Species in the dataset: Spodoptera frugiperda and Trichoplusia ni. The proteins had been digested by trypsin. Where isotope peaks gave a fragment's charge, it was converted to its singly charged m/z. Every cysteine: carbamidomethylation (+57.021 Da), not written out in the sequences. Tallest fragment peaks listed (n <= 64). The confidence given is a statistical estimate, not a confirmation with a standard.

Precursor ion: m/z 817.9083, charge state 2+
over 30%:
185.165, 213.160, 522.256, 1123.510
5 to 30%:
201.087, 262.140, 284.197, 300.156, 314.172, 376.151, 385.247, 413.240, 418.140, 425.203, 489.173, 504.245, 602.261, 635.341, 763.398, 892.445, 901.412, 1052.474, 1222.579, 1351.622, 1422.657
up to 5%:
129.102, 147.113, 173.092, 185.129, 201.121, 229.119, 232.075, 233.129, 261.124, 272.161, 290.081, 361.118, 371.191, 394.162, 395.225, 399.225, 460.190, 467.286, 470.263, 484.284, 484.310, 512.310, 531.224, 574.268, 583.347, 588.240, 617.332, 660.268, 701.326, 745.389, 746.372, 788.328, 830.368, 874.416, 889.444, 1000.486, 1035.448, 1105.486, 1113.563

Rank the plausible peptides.
VLAEVACEQLPYDK, secure, 99%

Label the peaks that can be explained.
* 129.102 = y1-H2O
* 147.113 = y1
* 173.092 = internal AE-CO
* 185.129 = internal LA
* 185.165 = a2
* 201.087 = internal AE
* 213.160 = b2
* 229.119 = internal EV
* 232.075 = internal AC
* 233.129 = internal PY-CO
* 261.124 = internal PY
* 262.140 = y2
* 284.197 = b3
* 290.081 = internal CE
* 300.156 = internal AEV
* 314.172 = internal LAE
* 361.118 = internal ACE
* 371.191 = internal EQL
* 376.151 = internal PYD
* 385.247 = a4
* 395.225 = b4-H2O
* 413.240 = b4
* 418.140 = internal CEQ
* 425.203 = y3
* 460.190 = internal EVAC
* 489.173 = internal ACEQ
* 504.245 = y4-H2O
* 512.310 = b5
* 522.256 = y4
* 531.224 = internal CEQL
* 583.347 = b6
* 617.332 = y5-H2O
* 635.341 = y5
* 745.389 = y6-H2O
* 746.372 = y6-NH3
* 763.398 = y6
* 892.445 = y7
* 1000.486 = b9
* 1035.448 = y8-NH3
* 1052.474 = y8
* 1113.563 = b10
* 1123.510 = y9
* 1222.579 = y10
* 1351.622 = y11
* 1422.657 = y12

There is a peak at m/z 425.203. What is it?
Assignment for m/z 425.203: y3, i.e. the last 3 residues (YDK), charge 1+.

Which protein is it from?
Coatomer subunit gamma (LOC113493971, A0A7E5VHV3, Trichoplusia ni), residues 680 to 693.

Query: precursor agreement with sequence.
The m/z calculates to 817.9084, so the error is -0.1 ppm.